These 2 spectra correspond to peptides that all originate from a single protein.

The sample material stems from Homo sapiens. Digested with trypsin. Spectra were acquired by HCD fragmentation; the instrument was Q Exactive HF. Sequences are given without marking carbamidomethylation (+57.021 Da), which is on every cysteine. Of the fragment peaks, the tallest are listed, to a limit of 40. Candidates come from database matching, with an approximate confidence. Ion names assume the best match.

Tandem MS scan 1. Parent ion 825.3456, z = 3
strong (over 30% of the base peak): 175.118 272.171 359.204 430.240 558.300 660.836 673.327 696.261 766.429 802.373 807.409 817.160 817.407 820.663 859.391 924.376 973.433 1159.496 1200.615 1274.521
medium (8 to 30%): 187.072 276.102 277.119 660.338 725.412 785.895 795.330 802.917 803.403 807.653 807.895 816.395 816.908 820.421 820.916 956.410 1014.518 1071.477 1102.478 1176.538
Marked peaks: {"673.33": "y7", "859.39": "y9", "973.43": "y10", "558.30": "y6", "359.20": "y3", "272.17": "y2", "430.24": "y4", "802.37": "y8", "1274.52": "y13", "1159.50": "y12", "924.38": "b8", "175.12": "y1", "696.26": "b6", "795.33": "b7", "956.41": "y10-NH3", "276.10": "internal M[Oxidation]Q", "1102.48": "y11", "187.07": "internal GE", "277.12": "internal EF"}
Sequence: AYM[Oxidation]QGEVEFEDGENGEDGAASPR
Assignment confidence: 99%

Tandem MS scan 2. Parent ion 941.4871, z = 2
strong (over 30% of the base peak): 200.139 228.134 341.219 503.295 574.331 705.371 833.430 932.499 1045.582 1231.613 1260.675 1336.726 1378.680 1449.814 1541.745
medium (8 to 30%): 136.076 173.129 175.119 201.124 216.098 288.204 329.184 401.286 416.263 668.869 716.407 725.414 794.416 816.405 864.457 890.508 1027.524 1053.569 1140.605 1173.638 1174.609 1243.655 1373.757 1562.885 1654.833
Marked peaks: {"1541.75": "y12", "1231.61": "y10", "1378.68": "y11", "228.13": "b2", "341.22": "b3", "200.14": "a2", "175.12": "y1", "1027.52": "y8", "288.20": "y2", "864.46": "y7", "1654.83": "y13", "401.29": "y3", "136.08": "imm(Y)"}
Sequence: NLIYFGFYNFSDLLR
Assignment confidence: 99%

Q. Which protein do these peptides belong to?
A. Inositol 1,4,5-trisphosphate-gated calcium channel ITPR1 (ITPR1, Q14643).